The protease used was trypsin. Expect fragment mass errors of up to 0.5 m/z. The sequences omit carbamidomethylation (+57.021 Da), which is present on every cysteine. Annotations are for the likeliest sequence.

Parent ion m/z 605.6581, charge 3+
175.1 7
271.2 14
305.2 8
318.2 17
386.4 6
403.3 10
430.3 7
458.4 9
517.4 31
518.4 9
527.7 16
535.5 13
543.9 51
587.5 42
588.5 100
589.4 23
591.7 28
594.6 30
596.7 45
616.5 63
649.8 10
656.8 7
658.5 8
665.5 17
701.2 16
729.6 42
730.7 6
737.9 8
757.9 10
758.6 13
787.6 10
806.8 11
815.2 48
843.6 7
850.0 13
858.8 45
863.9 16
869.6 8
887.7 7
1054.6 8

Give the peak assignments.
430.3 y4 | 517.4 y5 +S | 616.5 y6 +V | 729.6 y7 +L | 665.5 y12++ | 701.2 y13++ +A | 757.9 y14++ +N | 815.2 y15++ +N | 843.6 b8 | 649.8 b12++ | 458.4 a5 | 543.9 b10++ or y15+++ | 591.7 b11-H2O++ or b11-NH3++ | 858.8 y16++ or y8 | 518.4 y5 iso1 | 730.7 y7 iso1

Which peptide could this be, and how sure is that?
1. VSNNADNKNELVSLAVK | very strong

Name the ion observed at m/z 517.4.
Assignment for m/z 517.4: y5, i.e. the last 5 residues (SLAVK), charge 1+.

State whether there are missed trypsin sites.
1 (after K8).